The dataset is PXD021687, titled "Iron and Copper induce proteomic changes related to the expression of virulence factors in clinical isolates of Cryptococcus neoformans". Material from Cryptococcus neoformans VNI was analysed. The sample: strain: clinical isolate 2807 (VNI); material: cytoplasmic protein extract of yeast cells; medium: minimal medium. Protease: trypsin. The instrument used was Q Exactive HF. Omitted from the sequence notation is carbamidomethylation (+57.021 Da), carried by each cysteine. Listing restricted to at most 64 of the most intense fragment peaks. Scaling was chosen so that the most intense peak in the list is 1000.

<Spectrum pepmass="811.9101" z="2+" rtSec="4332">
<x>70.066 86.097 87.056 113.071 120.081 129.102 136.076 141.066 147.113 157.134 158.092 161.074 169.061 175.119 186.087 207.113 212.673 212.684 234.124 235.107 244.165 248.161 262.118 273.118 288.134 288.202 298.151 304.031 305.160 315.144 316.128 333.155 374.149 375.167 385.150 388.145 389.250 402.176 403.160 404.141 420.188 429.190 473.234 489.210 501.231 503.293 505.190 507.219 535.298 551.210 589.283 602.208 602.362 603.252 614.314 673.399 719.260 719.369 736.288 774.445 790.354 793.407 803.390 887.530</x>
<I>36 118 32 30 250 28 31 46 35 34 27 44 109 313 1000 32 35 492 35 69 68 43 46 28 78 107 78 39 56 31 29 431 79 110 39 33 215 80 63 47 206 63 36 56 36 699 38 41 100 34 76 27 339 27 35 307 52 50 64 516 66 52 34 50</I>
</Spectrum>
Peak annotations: [(86.097, "imm L/I"), (87.056, "imm N"), (120.081, "imm F"), (158.092, "a2"), (169.061, "b2-NH3"), (175.119, "y1"), (186.087, "b2"), (207.113, "internal FS-CO"), (234.124, "internal NF-CO"), (235.107, "internal FS"), (262.118, "internal NF"), (288.202, "y2"), (305.160, "a3"), (315.144, "b3-H2O"), (316.128, "b3-NH3"), (333.155, "b3"), (389.250, "y3"), (402.176, "b4-H2O"), (403.160, "b4-NH3"), (404.141, "internal SSND"), (420.188, "b4"), (489.210, "b5-H2O"), (503.293, "y4"), (507.219, "b5"), (602.362, "y5"), (603.252, "b6-H2O"), (673.399, "y6"), (719.260, "b7-NH3"), (719.369, "y13 2+"), (736.288, "b7"), (774.445, "y7"), (803.390, "precursor-NH3 2+"), (887.530, "y8")]
Candidate sequences: {"ANFSSNDITAVNTIR": "99%"}
Chemical formula: C68H111N21O25 | Error: -0.2 ppm | Explained intensity: 74% | From protein: Transketolase (CNAG_07445, J9VL23) | Location: 2-16 | Protein's organism: Cryptococcus neoformans | Order taken from the database: A1-N2, N6-D7
Further peaks fit a co-eluting peptide: SNEGILGFDGVPGHPK, 2+, precursor 812.41. Ions: y1 147.113, y2 244.165, b4 388.145, b5 501.231, y5 535.298, b6 614.314